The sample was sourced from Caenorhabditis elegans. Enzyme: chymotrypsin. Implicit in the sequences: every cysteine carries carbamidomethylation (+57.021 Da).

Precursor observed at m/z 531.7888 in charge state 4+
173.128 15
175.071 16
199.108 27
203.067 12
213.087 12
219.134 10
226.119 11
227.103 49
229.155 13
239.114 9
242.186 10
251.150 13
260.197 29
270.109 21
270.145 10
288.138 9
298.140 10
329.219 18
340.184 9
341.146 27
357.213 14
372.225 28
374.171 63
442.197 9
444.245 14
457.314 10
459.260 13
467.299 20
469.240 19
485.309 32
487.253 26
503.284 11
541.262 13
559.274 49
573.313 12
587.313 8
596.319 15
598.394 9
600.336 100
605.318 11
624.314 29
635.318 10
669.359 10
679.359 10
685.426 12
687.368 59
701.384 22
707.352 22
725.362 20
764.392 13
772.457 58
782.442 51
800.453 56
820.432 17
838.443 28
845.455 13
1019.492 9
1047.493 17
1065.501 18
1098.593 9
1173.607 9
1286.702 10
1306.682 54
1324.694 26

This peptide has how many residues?
19 residues long.

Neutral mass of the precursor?
2123.126 Da. Working: subtract the proton mass 1.00728 from the m/z, then multiply by 4.

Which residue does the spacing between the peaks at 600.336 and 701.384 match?
Gap 101.048: threonine (T), residue mass 101.048.

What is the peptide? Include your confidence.
DSLKDKIPEFIHTPDGAKL - 99%

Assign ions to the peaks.
mz,ion
175.071,a2+
199.108,TP internal
203.067,b2+
213.087,PD internal
227.103,PE internal
239.114,HT internal
242.186,y2-H2O+
251.150,IH internal
260.197,y2+
270.109,PDG internal
298.140,b3-H2O+
329.219,SLK internal
341.146,PDGA internal
357.213,LKD internal
372.225,KDK internal
374.171,PEF internal
444.245,b4+
469.240,PDGAK internal
485.309,LKDK internal
487.253,IPEF internal
503.284,y5+
541.262,b5-H2O+
559.274,b5+
587.313,b10++
600.336,y6+
605.318,y11-H2O++
624.314,PEFIH internal
669.359,b6-H2O+
687.368,b6+
701.384,y7+
725.362,PEFIHT internal
772.457,a7+
782.442,b7-H2O+
800.453,b7+
820.432,y8-H2O+
838.443,y8+
1098.593,y10+
1173.607,b10+
1286.702,b11+
1306.682,y12-H2O+
1324.694,y12+

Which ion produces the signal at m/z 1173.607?
It is b10+ at m/z 1173.607: the first 10 residues (DSLKDKIPEF), charge 1+.